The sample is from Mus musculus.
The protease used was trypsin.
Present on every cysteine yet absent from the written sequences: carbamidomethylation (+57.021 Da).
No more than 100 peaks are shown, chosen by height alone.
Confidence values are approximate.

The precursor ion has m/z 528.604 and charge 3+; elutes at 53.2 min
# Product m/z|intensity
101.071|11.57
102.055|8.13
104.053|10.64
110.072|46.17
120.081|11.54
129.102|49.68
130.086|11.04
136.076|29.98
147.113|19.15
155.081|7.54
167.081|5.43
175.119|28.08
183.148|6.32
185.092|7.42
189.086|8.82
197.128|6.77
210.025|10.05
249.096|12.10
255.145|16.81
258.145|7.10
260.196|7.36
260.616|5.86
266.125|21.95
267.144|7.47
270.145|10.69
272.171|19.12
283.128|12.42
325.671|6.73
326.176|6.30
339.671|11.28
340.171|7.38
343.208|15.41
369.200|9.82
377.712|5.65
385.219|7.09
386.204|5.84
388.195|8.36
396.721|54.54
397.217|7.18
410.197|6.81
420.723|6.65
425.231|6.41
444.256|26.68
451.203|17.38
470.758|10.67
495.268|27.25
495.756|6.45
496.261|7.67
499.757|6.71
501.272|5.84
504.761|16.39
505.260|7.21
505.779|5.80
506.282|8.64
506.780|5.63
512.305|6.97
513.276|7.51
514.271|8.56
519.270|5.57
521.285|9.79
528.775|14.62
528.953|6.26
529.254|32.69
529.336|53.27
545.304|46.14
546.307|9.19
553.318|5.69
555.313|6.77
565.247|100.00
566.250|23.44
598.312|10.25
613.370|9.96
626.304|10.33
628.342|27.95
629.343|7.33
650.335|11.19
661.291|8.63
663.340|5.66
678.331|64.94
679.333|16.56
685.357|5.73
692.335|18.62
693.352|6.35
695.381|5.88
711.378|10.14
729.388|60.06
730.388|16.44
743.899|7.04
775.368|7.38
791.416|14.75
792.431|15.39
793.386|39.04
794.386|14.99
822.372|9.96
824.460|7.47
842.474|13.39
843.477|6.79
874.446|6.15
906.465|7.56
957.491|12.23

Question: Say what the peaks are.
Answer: 101.071 is Q immonium, 104.053 is M immonium, 110.072 is H immonium, 175.119 is y1, 249.096 is b2-NH3, 255.145 is y2-NH3, 266.125 is b2, 270.145 is internal-TAP, 272.171 is y2, 283.128 is b5++, 339.671 is b6++, 340.171 is b6++ 13C, 343.208 is y3, 388.195 is y7-H2O++, 444.256 is y4, 451.203 is b4, 501.272 is y9-H2O++, 545.304 is y5, 546.307 is y5 13C, 565.247 is b5, 566.250 is b5 13C, 628.342 is y6-CH4SO, 629.343 is y6-CH4SO 13C, 650.335 is a6, 678.331 is b6, 679.333 is b6 13C, 692.335 is y6, 729.388 is y7-CH4SO, 730.388 is y7-CH4SO 13C, 775.368 is y7-H2O, 791.416 is b7, 793.386 is y7, 794.386 is y7 13C, 842.474 is y8-CH4SO, 843.477 is y8-CH4SO 13C, 874.446 is b8-H2O, 906.465 is y8

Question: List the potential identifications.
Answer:
- HQGQNLLTM[+15.9949]TTAPR (prob. 0.99)

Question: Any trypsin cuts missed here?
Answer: Missed sites: 0.

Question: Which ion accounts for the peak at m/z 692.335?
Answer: mz=692.335; ion=y6; description=the last 6 residues (MTTAPR), charge 1+

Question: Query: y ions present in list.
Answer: y1, y2, y3, y4, y5, y6, y7 and y8.